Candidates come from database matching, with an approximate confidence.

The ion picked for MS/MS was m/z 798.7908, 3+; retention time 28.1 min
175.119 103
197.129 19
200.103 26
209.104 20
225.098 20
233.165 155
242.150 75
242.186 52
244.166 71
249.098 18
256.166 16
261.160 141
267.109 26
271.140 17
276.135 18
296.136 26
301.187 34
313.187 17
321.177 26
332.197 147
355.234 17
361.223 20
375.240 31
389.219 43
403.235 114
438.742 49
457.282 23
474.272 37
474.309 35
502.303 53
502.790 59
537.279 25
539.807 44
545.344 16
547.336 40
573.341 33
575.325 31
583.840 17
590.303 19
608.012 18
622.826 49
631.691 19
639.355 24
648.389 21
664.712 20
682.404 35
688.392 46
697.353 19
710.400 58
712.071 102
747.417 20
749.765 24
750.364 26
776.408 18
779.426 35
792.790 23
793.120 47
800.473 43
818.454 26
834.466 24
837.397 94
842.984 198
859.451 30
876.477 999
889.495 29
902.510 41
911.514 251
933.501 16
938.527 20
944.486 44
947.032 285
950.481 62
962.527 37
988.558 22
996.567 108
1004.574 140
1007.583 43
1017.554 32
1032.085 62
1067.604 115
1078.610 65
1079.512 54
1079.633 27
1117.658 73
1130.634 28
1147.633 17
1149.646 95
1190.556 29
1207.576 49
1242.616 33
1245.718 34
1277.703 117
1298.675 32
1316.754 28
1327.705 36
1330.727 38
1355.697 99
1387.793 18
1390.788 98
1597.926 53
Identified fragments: 175.12 y1, 200.10 int AQ, 209.10 int AH, 225.10 int HS, 233.17 a2, 242.15 int QL, 242.19 int LK, 256.17 int LAA, 261.16 b2, 271.14 int AAQ, 296.14 int AHS, 313.19 int AQL, 332.20 b3, 355.23 int LAAV, 375.24 a4, 403.24 b4, 438.74 y7++, 474.27 int TPFK, 474.31 a5, 502.30 b5, 502.79 y8++, 539.81 b11++, 545.34 a6, 547.34 y4, 573.34 b6, 575.33 b12++, 639.36 b13++, 648.39 y5, 682.40 a7, 688.39 y19+++, 710.40 b7, 712.07 y20+++, 749.77 y21+++, 779.43 y6, 792.79 precursor-H2O+++, 793.12 precursor-NH3+++, 834.47 y15-NH3++, 842.98 y15++, 859.45 y7-NH3, 876.48 y7, 902.51 y16-H2O++, 911.51 y16++, 938.53 y17-NH3++, 947.03 y17++, 996.57 y18++, 1004.57 y8, 1032.09 y19++, 1067.60 y20++, 1078.61 b11, 1117.66 y9, 1149.65 b12, 1245.72 y10, 1277.70 b13, 1316.75 y11, 1387.79 y12, 1390.79 b14, 1597.93 y14
Potential peptides:
1. FLAAVAHSPLAAQLKPMTPFKR (prob. 0.99)
Formula: C112H180N30O26S
Mass error: +4.2 ppm
Explained intensity: 76%
Organism: Homo sapiens
Observed mass: 2393.351 Da

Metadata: The sample was taken from Homo sapiens. Sample conditions: strain: HEK293T; material: cells; treatment: control immunoprecipitation. Enzyme: trypsin. Fragmentation technique: HCD.